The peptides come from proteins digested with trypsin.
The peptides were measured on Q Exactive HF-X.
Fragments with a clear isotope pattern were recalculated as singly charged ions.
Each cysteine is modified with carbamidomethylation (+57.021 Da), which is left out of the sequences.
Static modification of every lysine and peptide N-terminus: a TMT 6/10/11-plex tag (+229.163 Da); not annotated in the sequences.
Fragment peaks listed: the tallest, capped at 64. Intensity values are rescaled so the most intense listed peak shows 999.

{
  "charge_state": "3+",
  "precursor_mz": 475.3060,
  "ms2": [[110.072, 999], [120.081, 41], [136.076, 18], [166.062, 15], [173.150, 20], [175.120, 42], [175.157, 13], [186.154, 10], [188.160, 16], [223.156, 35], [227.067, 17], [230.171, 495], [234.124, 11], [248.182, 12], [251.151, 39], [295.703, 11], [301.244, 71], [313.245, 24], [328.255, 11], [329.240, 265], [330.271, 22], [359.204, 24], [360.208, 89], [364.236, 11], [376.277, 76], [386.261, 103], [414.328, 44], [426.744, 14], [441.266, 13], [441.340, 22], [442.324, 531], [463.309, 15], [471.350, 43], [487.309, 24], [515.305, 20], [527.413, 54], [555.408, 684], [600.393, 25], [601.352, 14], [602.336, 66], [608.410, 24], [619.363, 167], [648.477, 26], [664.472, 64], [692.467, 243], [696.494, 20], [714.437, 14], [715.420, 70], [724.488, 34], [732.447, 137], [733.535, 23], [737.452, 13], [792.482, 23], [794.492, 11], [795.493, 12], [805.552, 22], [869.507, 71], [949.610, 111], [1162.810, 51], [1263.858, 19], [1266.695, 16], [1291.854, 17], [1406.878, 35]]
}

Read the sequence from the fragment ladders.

The neutral mass of the precursor (m/z 475.3060, 3+) is 1422.896 Da.

The y series is read from the C-terminus and starts from water plus a proton (19.018):
y1 376.277: +357.259 = K(+229.16)
y(n) 732.447: +356.170 = an open gap
y(n) 869.507: +137.060 = H
End of the y ladder to MH+: 554.40 = an open gap

b ions read from the N-terminal end; the starting point is a proton (1.007):
b1 329.240: +328.233 = V with the terminal +229.16
b2 442.324: +113.084 = L/I
b3 555.408: +113.084 = L/I
b4 692.467: +137.059 = H

Combined: VLLH[gap 356.170]K. These steps give only the mass of each gap. Any L could be I.

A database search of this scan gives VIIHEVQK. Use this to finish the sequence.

356.170: EVQ, 356.170 by calculation
Calculated mass 1422.896 Da; observed 1422.896 Da.

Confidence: probable, 95%
Marked peaks: 110.072: imm(H), 223.156: internal IH-CO, 230.171: whole tag, 251.151: internal IH, 301.244: a1, 329.240: b1, 364.236: internal IIH, 376.277: y1, 414.328: a2, 426.744: y5-NH3 2+, 442.324: b2, 487.309: y2-NH3, 527.413: a3, 555.408: b3, 664.472: a4, 692.467: b4, 714.437: y4-H2O, 715.420: y4-NH3, 732.447: y4, 869.507: y5